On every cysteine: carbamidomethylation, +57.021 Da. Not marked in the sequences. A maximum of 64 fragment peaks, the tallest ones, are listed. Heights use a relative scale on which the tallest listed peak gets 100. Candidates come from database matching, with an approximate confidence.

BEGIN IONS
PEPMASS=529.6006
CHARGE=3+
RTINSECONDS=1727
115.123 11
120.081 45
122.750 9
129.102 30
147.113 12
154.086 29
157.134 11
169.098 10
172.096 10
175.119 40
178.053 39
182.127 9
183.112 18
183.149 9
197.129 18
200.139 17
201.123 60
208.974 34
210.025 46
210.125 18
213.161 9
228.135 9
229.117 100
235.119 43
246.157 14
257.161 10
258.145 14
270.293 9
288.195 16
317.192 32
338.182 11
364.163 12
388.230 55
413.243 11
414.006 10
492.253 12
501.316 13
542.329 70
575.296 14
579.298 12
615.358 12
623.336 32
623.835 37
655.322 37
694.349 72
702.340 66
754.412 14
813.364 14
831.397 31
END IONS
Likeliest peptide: AQTERDEAANLAAAR [99%]
PTMs: none
Molecular formula: C63H107N23O25
Calculated mass: 1585.7808 Da
Mass error: -0.6 ppm
Backbone bonds with an ion: 8 of 14
Protein match: Chromosome segregation ATPase (RAM_14190, A0A9R0NVD5)
Stretches of unproven order: A1-Q2, T3-E4, R5-A9
Fragment matches:
| m/z | ion |
|---|---|
| 175.119 | y1 |
| 246.157 | y2 |
| 317.192 | y3 |
| 388.230 | y4 |
| 492.253 | y10-H2O++ |
| 501.316 | y5 |
| 579.298 | y11++ |
| 615.358 | y6 |
| 694.349 | y13++ |

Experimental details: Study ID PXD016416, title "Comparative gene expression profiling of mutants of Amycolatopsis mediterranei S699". Sampled organism(s): Amycolatopsis mediterranei S699. Conditions of this sample: material: cells. The protease here was trypsin. Spectra were acquired on Q Exactive.